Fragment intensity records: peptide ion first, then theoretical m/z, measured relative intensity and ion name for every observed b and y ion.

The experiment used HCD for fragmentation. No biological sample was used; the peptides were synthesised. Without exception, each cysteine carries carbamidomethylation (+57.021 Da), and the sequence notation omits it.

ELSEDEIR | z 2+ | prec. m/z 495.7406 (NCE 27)
175.12 18 y(1)
243.13 15 b(2)
288.20 24 y(2)
330.17 1 b(3)
331.16 1 y(5)++
374.68 24 y(6)++
417.25 20 y(3)
431.22 3 y(7)++
532.27 76 y(4)
661.32 30 y(5)
748.35 100 y(6)
861.43 2 y(7)

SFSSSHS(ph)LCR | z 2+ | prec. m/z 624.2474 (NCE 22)
175.12 10 y(1)
235.11 15 b(2)
322.14 6 b(3)
335.15 7 y(2)
448.23 7 y(3)
463.68 13 y(7)++
507.20 56 y(8)++
580.73 7 y(9)++
615.23 100 y(4)
633.26 7 b(6)
752.29 8 y(5)
800.26 5 b(7)
839.32 8 y(6)
913.35 4 b(8)
926.35 8 y(7)
1013.39 20 y(8)
1073.38 8 b(9)

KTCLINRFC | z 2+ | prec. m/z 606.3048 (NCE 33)
179.05 60 y(1)
230.15 31 b(2)
326.12 23 y(2)
390.18 9 b(3)
443.75 17 b(7)++
482.22 14 y(3)
491.73 6 y(7)++
517.28 11 b(8)++
596.26 63 y(4)
616.35 6 b(5)
709.35 74 y(5)
822.43 51 y(6)
982.46 97 y(7)
1083.51 100 y(8)

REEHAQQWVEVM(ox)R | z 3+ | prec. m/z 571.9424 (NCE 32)
175.12 15 y(1)
276.63 60 b(4)++
286.15 7 b(2)
312.15 29 b(5)++
322.15 5 y(2)
376.18 96 b(6)++
415.19 21 b(3)
418.21 5 y(6)++
421.22 14 y(3)
440.21 100 b(7)++
533.25 34 b(8)++
550.27 51 y(4)
552.25 58 b(4)
582.78 18 b(9)++
623.29 54 b(5)
647.30 16 b(10)++
649.33 60 y(5)
696.84 3 b(11)++
751.35 45 b(6)
835.41 46 y(6)
879.41 32 b(7)
963.47 27 y(7)
1065.49 3 b(8)
1091.53 5 y(8)

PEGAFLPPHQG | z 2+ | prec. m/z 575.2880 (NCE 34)
204.10 3 y(2)
227.10 19 b(2)
284.12 21 b(3)
341.16 19 y(3)
355.16 15 b(4)
438.21 11 y(4)
502.23 11 b(5)
535.26 100 y(5)
615.31 8 b(6)
648.35 8 y(6)
795.41 4 y(7)
923.47 10 y(9)
1052.52 5 y(10)